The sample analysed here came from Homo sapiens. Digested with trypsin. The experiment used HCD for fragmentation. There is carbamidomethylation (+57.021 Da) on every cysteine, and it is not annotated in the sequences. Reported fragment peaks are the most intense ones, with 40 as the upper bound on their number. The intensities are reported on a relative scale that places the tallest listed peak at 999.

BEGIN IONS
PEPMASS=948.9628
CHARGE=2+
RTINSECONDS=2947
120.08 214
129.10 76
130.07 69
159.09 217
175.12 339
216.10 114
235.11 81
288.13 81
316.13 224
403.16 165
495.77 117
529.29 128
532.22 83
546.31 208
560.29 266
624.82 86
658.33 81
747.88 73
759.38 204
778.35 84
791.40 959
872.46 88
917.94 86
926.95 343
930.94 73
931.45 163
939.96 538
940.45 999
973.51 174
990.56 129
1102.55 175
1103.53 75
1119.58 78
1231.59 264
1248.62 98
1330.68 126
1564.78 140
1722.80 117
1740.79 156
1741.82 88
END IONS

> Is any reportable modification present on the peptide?
No, nothing to report.

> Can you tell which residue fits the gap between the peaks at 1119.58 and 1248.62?
The observed gap, 129.04, agrees with the residue mass of glutamate (E), 129.04.

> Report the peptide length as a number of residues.
15 residues long.

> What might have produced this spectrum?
{"WESFVEETLTETNRR": 0.99}

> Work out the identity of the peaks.
y(1) at 175.12, y(4) at 546.31, y(8)++ at 495.77, y(9) at 1119.58, y(9)++ at 560.29, y(10) at 1248.62, y(10)++ at 624.82, y(12)++ at 747.88, y(13)++ at 791.40, b(2) at 316.13, b(3) at 403.16, b(6) at 778.35, b(14) at 1722.80, y(4)-NH3 at 529.29, y(5)-NH3 at 658.33, y(6)-NH3 at 759.38, y(7)-NH3 at 872.46, y(8)-NH3 at 973.51, y(9)-NH3 at 1102.55, y(10)-NH3 at 1231.59, y(11)-NH3 at 1330.68, y(13)-NH3 at 1564.78, b(4)-H2O at 532.22, a(2) at 288.13, p-H2O++ at 939.96, p-NH3++ at 940.45, internal SF at 235.11, imm F at 120.08, imm W at 159.09

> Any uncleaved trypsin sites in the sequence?
1, namely after R14.

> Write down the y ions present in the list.
y1, y4, y8, y9, y10, y12 and y13.

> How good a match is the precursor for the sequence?
Compared with the calculated m/z (948.9580), the error amounts to +5.1 ppm.

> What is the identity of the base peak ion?
That's p-NH3++ at m/z 940.45, in other words the whole peptide after loss of ammonia.